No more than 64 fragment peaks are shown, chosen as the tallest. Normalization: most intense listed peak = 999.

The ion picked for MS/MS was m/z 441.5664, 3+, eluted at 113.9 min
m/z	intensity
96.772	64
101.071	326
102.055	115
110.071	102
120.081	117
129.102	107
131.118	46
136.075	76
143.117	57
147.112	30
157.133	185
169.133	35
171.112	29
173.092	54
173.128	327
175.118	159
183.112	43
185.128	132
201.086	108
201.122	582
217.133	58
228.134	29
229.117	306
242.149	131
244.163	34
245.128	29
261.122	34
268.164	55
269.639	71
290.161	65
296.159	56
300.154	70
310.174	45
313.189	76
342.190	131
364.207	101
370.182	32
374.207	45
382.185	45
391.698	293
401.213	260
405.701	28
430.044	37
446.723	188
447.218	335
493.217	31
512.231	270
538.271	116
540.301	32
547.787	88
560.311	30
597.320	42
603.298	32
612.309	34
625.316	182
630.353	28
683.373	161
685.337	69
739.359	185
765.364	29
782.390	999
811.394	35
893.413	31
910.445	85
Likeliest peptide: VEALQPFHPER
Assignment confidence: 99%
Precursor mass error: -0.4 ppm | Share of listed intensity explained: 67% | Order taken from the database: P9-E10
Assigned peaks:
96.772	64	none
101.071	326	Imm-Q
102.055	115	Imm-E
110.071	102	Imm-H
120.081	117	Imm-F
129.102	107	none
131.118	46	none
136.075	76	none
143.117	57	none
147.112	30	none
157.133	185	internal AL-CO
169.133	35	none
171.112	29	none
173.092	54	internal EA-CO
173.128	327	none
175.118	159	y1
183.112	43	none
185.128	132	internal AL
201.086	108	internal EA
201.122	582	a2
217.133	58	internal PF-CO
228.134	29	none
229.117	306	b2
242.149	131	internal LQ
244.163	34	none
245.128	29	internal PF
261.122	34	y4-NH3^2+
268.164	55	none
269.639	71	y4^2+
290.161	65	none
296.159	56	none
300.154	70	b3
310.174	45	none
313.189	76	none
342.190	131	none
364.207	101	none
370.182	32	none
374.207	45	none
382.185	45	internal PFH
391.698	293	y6^2+
401.213	260	y3
405.701	28	none
430.044	37	none
446.723	188	y7-H2O^2+
447.218	335	y7-NH3^2+
493.217	31	none
512.231	270	none
538.271	116	y4
540.301	32	none
547.787	88	y9^2+
560.311	30	none
597.320	42	none
603.298	32	y10-H2O^2+
612.309	34	y10^2+
625.316	182	none
630.353	28	none
683.373	161	none
685.337	69	y5
739.359	185	none
765.364	29	y6-NH3
782.390	999	y6
811.394	35	none
893.413	31	none
910.445	85	y7

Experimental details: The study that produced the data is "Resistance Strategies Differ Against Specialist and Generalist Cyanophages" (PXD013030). Recorded for this sample: organism: Synechococcus; treatment: cyanophage infection. The peptides result from digestion with trypsin. Spectra were acquired by HCD fragmentation; the instrument was Q Exactive.